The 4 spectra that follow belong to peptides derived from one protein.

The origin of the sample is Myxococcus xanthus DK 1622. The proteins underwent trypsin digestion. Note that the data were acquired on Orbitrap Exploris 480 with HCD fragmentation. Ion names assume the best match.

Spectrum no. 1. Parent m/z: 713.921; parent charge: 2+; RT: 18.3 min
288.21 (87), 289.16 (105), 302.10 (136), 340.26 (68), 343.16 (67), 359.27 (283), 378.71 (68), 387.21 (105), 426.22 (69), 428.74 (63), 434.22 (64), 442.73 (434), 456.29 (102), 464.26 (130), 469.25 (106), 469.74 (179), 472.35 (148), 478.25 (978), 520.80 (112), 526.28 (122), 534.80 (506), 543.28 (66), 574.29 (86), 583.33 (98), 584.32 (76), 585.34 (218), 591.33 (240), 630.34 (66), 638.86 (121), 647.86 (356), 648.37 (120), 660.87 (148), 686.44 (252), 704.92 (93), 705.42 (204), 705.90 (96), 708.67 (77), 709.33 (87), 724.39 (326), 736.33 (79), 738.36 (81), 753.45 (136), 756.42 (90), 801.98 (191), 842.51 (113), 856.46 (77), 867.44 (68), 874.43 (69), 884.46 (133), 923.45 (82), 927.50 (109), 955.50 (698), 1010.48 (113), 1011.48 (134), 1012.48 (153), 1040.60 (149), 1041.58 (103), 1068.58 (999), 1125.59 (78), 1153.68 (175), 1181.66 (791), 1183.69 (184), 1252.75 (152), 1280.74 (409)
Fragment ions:
- 359.27: y3 +LVK
- 472.35: y4 +L
- 842.51: y8
- 1183.69: y11 +VIE
- 456.29: b4
- 585.34: b5 +E
- 378.71: b7^2 +GN
- 884.46: b8 +Q
- 442.73: b8^2
- 955.50: b9 +A
- 478.25: b9^2
- 1068.58: b10 +L
- 534.80: b10^2
- 1181.66: b11 +L
- 591.33: b11^2
- 1280.74: b12 +V
- 867.44: b8-NH3
- 434.22: b8-NH3^2
- 469.25: b9-H2O^2
- 469.74: b9-NH3^2
- 526.28: b10-NH3^2
- 927.50: a9
- 1153.68: a11
- 704.92: prec-H2O^2
- 705.42: prec-NH3^2
Sequences that fit:
#1 SRVIEGNQALLVK	0.99

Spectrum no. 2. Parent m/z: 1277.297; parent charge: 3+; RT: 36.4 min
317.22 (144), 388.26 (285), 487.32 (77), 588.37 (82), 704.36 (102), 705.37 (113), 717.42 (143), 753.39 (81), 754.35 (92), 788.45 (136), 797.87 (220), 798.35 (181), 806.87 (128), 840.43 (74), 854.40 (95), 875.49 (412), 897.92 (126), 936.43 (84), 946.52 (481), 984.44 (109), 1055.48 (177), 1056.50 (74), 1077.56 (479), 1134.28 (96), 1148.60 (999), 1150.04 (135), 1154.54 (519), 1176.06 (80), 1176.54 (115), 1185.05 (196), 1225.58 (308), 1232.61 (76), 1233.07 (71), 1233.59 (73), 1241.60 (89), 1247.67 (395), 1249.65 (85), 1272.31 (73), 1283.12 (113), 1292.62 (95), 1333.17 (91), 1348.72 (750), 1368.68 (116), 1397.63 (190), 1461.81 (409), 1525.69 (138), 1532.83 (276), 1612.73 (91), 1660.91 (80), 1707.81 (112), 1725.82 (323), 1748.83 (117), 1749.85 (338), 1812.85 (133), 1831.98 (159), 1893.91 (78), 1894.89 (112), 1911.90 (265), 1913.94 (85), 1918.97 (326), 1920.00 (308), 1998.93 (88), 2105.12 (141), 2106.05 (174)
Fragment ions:
- 317.22: y3 +LGK
- 388.26: y4 +A
- 487.32: y5 +V
- 588.37: y6 +T
- 717.42: y7 +E
- 788.45: y8 +A
- 875.49: y9 +S
- 946.52: y10 +A
- 1077.56: y11 +M
- 1148.60: y12 +A
- 1247.67: y13 +V
- 1348.72: y14 +T
- 1461.81: y15 +L
- 1532.83: y16 +A
- 1660.91: y17 +Q
- 1831.98: y19 +GN
- 1918.97: y20 +S
- 2105.12: y22 +SV
- 754.35: b8
- 984.44: b10 +TE
- 1055.48: b11 +A
- 1154.54: b12 +V
- 1225.58: b13 +A
- 1397.63: b15 +GD
- 1525.69: b16 +Q
- 1612.73: b17 +S
- 806.87: b17^2
- 1725.82: b18 +I
- 1812.85: b19 +S
- 1911.90: b20 +V
- 1998.93: b21 +S
- 1185.05: b25^2
- 1241.60: b26^2 +L
- 797.87: b17-H2O^2
- 798.35: b17-NH3^2
- 1707.81: b18-H2O
- 854.40: b18-H2O^2
- 897.92: b19-H2O^2
- 1893.91: b20-H2O
- 1894.89: b20-NH3
- 1176.06: b25-H2O^2
- 1176.54: b25-NH3^2
- 1233.07: b26-NH3^2
- 1283.12: b27-H2O^2
- 1368.68: b29-NH3^2
- 1748.83: b37-NH3^2
Sequences that fit:
#1 STTVGGNHTEAVAGDQSISVSGNQALTVAMASAETVALGK	0.99

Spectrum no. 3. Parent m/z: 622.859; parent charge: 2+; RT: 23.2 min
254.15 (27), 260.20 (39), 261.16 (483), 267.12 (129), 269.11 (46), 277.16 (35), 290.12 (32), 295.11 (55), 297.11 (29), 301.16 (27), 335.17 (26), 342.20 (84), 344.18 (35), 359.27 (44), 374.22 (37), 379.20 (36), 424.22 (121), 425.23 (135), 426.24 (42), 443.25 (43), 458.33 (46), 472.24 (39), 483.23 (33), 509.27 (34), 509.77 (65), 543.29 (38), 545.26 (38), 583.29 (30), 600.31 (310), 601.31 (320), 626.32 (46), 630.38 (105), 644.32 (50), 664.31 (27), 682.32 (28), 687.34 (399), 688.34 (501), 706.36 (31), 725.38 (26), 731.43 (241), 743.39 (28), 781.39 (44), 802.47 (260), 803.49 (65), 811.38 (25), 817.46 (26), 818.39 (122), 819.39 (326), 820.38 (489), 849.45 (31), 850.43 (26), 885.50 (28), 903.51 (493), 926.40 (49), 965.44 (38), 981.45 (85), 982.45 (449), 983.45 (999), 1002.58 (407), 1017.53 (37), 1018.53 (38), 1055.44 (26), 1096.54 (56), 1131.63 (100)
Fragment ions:
- 260.20: y2 +IK
- 359.27: y3 +V
- 458.33: y4 +V
- 630.38: y6 +GD
- 731.43: y7 +T
- 802.47: y8 +A
- 903.51: y9 +T
- 1002.58: y10 +V
- 1131.63: y11 +E
- 342.20: b3 +IEV
- 443.25: b4 +T
- 885.50: y9-H2O
Sequences that fit:
#1 IEVTATGDVVIK	0.99
Likely co-fragmented peptide: FLYMSPEQAR (2+), giving b2 261.16, y3 374.22, b3 424.22, y5 600.31, y6 687.34, y7 818.39, y8 981.45

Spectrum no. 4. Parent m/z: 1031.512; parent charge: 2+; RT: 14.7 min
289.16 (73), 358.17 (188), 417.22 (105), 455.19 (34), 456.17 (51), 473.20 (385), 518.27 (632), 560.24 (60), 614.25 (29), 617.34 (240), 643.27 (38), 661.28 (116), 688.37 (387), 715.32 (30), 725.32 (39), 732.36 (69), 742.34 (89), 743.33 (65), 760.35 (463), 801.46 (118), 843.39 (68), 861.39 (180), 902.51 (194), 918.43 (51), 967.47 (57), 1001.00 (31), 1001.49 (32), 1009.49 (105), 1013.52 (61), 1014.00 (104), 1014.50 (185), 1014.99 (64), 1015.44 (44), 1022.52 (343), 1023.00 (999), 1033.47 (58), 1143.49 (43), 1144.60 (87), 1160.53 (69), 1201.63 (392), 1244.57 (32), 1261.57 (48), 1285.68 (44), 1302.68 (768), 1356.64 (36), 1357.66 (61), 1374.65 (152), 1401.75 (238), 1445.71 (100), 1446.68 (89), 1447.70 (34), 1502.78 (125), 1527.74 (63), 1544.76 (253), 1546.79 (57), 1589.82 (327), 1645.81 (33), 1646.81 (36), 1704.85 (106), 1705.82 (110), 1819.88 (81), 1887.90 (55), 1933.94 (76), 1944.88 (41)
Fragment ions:
- 289.16: y2 +NR
- 417.22: y3 +Q
- 518.27: y4 +T
- 617.34: y5 +V
- 688.37: y6 +A
- 801.46: y7 +L
- 902.51: y8 +T
- 1144.60: y10 +NQ
- 1201.63: y11 +G
- 1302.68: y12 +T
- 1401.75: y13 +V
- 1502.78: y14 +T
- 1589.82: y15 +S
- 1704.85: y16 +D
- 1819.88: y17 +D
- 1933.94: y18 +N
- 967.47: y18^2
- 358.17: b3 +KND
- 473.20: b4 +D
- 560.24: b5 +S
- 661.28: b6 +T
- 760.35: b7 +V
- 861.39: b8 +T
- 918.43: b9 +G
- 1160.53: b11 +NQ
- 1261.57: b12 +T
- 1374.65: b13 +L
- 1445.71: b14 +A
- 1544.76: b15 +V
- 1645.81: b16 +T
- 1887.90: b18 +QN
- 455.19: b4-H2O
- 456.17: b4-NH3
- 643.27: b6-H2O
- 742.34: b7-H2O
- 743.33: b7-NH3
- 843.39: b8-H2O
- 1015.44: b10-NH3
- 1143.49: b11-NH3
- 1356.64: b13-H2O
- 1527.74: b15-NH3
- 732.36: a7
- 1022.52: prec-H2O^2
- 1023.00: prec-NH3^2
- 1646.81: b16 13C
Sequences that fit:
#1 KNDDSTVTGNQTLAVTQNR	0.99

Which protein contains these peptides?
Rhs element Vgr family protein (MXAN_4800, Q1D312).

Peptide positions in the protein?
SRVIEGNQALLVK (538-550), KNDDSTVTGNQTLAVTQNR (551-569), STTVGGNHTEAVAGDQSISVSGNQALTVAMASAETVALGK (570-609), IEVTATGDVVIK (736-747).

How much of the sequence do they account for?
11% (84 of 754 residues).